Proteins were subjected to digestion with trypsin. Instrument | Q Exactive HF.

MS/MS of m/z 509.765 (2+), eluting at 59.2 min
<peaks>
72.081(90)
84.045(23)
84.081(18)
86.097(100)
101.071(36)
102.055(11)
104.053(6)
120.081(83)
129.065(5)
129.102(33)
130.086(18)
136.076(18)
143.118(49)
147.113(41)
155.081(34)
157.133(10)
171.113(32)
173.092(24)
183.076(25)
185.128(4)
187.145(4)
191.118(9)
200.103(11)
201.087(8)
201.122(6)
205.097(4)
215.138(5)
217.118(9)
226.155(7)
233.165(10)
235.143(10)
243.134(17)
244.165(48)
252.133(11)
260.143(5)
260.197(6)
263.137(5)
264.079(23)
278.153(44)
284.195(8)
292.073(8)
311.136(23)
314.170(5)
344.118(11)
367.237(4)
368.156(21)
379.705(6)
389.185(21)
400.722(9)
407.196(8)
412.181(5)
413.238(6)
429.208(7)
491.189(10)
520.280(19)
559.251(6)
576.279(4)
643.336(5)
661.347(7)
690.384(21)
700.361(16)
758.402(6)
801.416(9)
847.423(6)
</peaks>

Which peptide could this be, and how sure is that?
EAQGLLEMK
Posterior probability: 99%

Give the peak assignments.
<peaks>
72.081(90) ?
84.045(23) imm. E-H2O
84.081(18) imm. K-NH3
86.097(100) imm. L/I
101.071(36) imm. Q
102.055(11) a1
104.053(6) imm. M
120.081(83) ?
129.065(5) ?
129.102(33) y1-H2O
130.086(18) y1-NH3
136.076(18) ?
143.118(49) ?
147.113(41) y1
155.081(34) ?
157.133(10) ?
171.113(32) ?
173.092(24) a2
183.076(25) b2-H2O
185.128(4) ?
187.145(4) ?
191.118(9) ?
200.103(11) ?
201.087(8) b2
201.122(6) ?
205.097(4) ?
215.138(5) ?
217.118(9) ?
226.155(7) ?
233.165(10) ?
235.143(10) ?
243.134(17) ?
244.165(48) ?
252.133(11) y4-NH3(2+)
260.143(5) y2-H2O
260.197(6) ?
263.137(5) ?
264.079(23) ?
278.153(44) y2
284.195(8) internal GLL
292.073(8) ?
311.136(23) b3-H2O
314.170(5) ?
344.118(11) ?
367.237(4) ?
368.156(21) b4-H2O
379.705(6) ?
389.185(21) y3-H2O
400.722(9) y7-H2O(2+)
407.196(8) y3
412.181(5) ?
413.238(6) internal GLLE
429.208(7) ?
491.189(10) ?
520.280(19) y4
559.251(6) ?
576.279(4) ?
643.336(5) ?
661.347(7) ?
690.384(21) y6
700.361(16) ?
758.402(6) ?
801.416(9) y7-NH3
847.423(6) ?
</peaks>

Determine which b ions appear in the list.
b2.

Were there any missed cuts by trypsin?
No missed sites.